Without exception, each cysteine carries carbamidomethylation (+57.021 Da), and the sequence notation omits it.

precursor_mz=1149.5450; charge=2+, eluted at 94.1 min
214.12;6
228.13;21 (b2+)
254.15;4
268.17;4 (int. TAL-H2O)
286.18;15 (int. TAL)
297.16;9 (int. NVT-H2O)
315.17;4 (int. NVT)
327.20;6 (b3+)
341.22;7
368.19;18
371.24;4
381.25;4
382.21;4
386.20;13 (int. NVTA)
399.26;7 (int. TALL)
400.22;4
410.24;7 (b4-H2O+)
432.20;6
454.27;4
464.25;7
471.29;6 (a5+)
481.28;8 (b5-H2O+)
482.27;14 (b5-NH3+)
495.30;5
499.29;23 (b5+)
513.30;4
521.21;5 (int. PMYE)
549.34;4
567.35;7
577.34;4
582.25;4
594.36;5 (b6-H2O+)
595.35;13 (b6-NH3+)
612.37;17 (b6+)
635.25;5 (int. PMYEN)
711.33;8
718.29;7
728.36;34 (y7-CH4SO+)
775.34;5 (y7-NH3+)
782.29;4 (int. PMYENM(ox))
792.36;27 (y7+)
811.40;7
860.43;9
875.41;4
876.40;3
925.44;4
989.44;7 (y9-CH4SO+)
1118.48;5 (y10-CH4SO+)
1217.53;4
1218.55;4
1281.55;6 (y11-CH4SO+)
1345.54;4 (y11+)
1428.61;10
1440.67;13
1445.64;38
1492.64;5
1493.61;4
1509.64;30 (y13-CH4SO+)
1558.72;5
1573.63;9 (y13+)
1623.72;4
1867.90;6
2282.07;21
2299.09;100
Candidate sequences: {"INVTALLPMYENM(ox)PSENAM(ox)K": "80%", "INVTALLPM(ox)YENMPSENAM(ox)K": "10%"}
Source protein: Cytosol aminopeptidase (g.14109, A0A1B6FE83)
Residues: 335-354

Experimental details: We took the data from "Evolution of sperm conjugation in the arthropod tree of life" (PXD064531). Conditions of this sample: organism: Cuerna striata; material: spermatostyles (pooled from several males); extract: SDS-PAGE gel slice, in-gel tryptic digest; fraction: gel slice 3. Digestion: trypsin. The experiment used Orbitrap Fusion Lumos as its mass spectrometer.